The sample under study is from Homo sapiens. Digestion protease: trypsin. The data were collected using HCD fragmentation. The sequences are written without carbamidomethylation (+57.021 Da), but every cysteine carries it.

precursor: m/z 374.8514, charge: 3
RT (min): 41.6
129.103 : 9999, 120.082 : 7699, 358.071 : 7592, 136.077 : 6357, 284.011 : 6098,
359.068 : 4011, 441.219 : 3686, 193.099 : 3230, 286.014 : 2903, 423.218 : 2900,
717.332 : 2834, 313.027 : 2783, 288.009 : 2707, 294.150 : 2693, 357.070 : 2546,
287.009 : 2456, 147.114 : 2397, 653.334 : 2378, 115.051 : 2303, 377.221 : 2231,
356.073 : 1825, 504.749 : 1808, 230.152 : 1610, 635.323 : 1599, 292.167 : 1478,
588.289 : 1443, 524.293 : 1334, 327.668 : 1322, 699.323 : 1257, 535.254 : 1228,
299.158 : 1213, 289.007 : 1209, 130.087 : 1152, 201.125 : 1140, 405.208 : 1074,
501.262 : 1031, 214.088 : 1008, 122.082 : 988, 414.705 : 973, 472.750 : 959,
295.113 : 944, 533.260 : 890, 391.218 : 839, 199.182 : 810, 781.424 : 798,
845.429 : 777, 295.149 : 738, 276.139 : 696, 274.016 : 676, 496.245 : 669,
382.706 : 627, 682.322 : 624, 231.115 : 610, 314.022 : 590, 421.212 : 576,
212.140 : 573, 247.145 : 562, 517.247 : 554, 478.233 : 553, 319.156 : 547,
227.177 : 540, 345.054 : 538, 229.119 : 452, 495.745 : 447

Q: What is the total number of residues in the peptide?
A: Residues: 9.

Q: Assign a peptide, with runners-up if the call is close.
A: GGYKEFFM(+15.99)K
Estimated probability: 99%

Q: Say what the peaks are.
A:
* 115.051 = b2
* 120.082 = Imm-F
* 129.103 = y1-H2O
* 130.087 = y1-NH3
* 136.077 = Imm-Y
* 147.114 = y1
* 230.152 = y2-CH4SO
* 276.139 = y2-H2O
* 294.150 = y2
* 377.221 = y3-CH4SO
* 391.218 = y6-CH4SO(2+)
* 414.705 = y6-NH3(2+)
* 421.212 = YKE internal
* 423.218 = y6(2+)
* 441.219 = y3
* 472.750 = y7-CH4SO(2+)
* 478.233 = GYKE internal
* 495.745 = y7-H2O(2+)
* 501.262 = y8-CH4SO(2+)
* 504.749 = y7(2+)
* 517.247 = b5-H2O
* 524.293 = y4-CH4SO
* 533.260 = y8(2+)
* 535.254 = b5
* 588.289 = y4
* 653.334 = y5-CH4SO
* 682.322 = b6
* 699.323 = y5-H2O
* 717.332 = y5
* 781.424 = y6-CH4SO
* 845.429 = y6

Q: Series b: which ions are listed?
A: b2, b5 and b6.